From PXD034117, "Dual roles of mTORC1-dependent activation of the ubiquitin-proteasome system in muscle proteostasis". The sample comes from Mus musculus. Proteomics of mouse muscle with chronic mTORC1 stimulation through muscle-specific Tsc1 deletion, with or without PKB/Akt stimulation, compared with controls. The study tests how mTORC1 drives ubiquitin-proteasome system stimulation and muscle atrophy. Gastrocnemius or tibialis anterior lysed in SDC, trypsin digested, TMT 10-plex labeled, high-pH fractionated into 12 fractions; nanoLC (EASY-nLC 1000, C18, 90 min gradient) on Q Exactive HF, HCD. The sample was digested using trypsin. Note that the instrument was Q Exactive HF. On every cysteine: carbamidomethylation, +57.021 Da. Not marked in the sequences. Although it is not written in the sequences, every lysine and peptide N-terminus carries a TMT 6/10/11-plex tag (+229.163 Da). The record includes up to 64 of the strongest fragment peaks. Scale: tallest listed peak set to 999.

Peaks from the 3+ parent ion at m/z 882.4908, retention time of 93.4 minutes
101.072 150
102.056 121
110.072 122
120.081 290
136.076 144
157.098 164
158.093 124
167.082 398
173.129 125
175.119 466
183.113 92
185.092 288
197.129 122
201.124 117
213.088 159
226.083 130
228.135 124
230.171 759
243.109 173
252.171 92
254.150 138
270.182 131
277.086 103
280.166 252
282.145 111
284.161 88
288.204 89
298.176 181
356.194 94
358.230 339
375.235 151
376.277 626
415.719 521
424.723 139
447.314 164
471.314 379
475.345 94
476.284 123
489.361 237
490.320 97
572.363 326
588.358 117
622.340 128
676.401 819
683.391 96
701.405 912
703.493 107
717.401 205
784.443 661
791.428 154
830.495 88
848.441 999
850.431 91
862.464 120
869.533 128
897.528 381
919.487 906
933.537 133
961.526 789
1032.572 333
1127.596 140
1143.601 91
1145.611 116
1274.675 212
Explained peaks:
  175.119 y1
  288.204 y2
  375.235 y3
  476.284 y4
  676.401 y6
  791.428 y7
  862.464 y8
  919.487 y9
  1032.572 y10
  1274.675 y12
  358.230 b1
  471.314 b2
  572.363 b3
  701.405 b4
  848.441 b5
  961.526 b6
  1145.611 b8
  158.093 y1-NH3
  1143.601 y11-NH3
  683.391 b4-H2O
  784.443 b5-CH4SO
  897.528 b6-CH4SO
  1127.596 b8-H2O
  933.537 a6
  157.098 internal PS-CO
  167.082 internal PS-H2O
  173.129 internal SI-CO
  183.113 internal SI-H2O
  185.092 internal PS
  201.124 internal SI
  228.135 internal LN
  243.109 internal NQ
  277.086 internal EM[Oxidation]
  280.166 internal LPS-H2O
  298.176 internal LPS
  356.194 internal LNQ
  101.072 immonium Q
  102.056 immonium E
  230.171 cleaved tag
Peptide call: QLTEM[Oxidation]LPSILNQLGADSLTSLR, probability 99%
PTMs: oxidation on M5; Elemental formula: C111[13C]4H198N29[15N]O38S; Theoretical neutral mass: 2644.4309 Da; Mass error: +7.4 ppm; Cleavages seen: 17 of 21; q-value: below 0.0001; Protein match: Transcription factor BTF3 (Btf3, Q64152); Location: 140-161; Organism: Mus musculus